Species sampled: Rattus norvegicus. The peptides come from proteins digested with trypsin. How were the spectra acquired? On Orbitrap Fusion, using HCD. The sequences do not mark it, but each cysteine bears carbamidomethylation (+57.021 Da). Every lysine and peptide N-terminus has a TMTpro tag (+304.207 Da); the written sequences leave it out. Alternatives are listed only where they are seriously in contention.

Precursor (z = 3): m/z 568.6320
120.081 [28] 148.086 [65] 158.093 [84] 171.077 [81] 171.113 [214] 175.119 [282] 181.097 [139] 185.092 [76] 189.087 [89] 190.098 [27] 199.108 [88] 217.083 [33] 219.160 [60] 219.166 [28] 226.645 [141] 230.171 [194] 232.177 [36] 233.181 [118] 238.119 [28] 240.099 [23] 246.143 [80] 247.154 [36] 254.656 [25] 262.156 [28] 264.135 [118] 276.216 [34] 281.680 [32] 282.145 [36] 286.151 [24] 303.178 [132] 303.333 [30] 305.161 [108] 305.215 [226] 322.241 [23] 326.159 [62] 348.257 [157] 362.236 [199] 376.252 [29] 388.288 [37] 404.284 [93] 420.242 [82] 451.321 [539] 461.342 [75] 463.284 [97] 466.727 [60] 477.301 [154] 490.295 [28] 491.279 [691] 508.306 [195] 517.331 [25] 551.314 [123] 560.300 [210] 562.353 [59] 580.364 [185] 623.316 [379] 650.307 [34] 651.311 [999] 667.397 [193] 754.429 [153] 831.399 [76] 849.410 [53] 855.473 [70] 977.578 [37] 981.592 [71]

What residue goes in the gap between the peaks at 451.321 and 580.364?
Spacing 129.043 -> glutamate (E), residue mass 129.043.

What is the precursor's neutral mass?
1702.874 Da; that is (m/z − 1.00728) times 3.

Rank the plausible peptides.
GECPTTSSEK - 99%

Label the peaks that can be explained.
171.077 is int(TS-H2O), 171.113 is int(PT-CO), 181.097 is int(PT-H2O), 189.087 is int(TS), 199.108 is int(PT), 217.083 is int(SE), 281.680 is y2-H2O²⁺, 305.215 is whole tag, 362.236 is b1, 451.321 is y1, 463.284 is a2, 491.279 is b2, 562.353 is y2-H2O, 580.364 is y2, 623.316 is a3, 651.311 is b3, 667.397 is y3, 754.429 is y4, 831.399 is b5-H2O, 849.410 is b5, 855.473 is y5

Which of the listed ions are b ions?
b1, b2, b3 and b5.

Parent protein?
Opioid growth factor receptor-like protein 1 (Ogfrl1, Q4KLH3), residues 419 to 428.